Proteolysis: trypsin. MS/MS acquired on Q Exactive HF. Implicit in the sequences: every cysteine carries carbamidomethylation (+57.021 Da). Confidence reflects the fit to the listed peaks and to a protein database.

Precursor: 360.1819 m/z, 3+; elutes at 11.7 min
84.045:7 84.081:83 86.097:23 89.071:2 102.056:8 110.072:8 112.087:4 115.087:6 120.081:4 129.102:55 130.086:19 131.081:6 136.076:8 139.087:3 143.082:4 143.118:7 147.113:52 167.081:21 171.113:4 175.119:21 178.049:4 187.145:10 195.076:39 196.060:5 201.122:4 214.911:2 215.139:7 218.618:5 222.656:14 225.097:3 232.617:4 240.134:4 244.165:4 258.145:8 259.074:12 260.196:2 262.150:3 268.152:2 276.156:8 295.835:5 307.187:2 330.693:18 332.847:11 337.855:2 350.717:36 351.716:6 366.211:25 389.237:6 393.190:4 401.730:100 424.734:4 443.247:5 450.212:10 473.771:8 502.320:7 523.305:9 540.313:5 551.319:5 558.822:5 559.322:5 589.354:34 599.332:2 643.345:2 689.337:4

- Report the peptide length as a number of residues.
  It contains 9 residues.

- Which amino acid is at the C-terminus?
  Arginine [R].

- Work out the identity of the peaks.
  84.05  imm. E-H2O
86.10  imm. L/I
102.06  a_1
112.09  imm. R-NH3
175.12  y_1
222.66  y_3++
259.07  b_2-H2O
330.69  y_5++
366.21  y_6++
401.73  y_7++
643.35  y_5-NH3

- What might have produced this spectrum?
  EM[+15.9949]AASEIRR
Confidence in the match: 99%

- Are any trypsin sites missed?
  Uncut after R8; total 1.

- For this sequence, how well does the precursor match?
  Referenced to the computed m/z of 360.1818, the error is +0.2 ppm.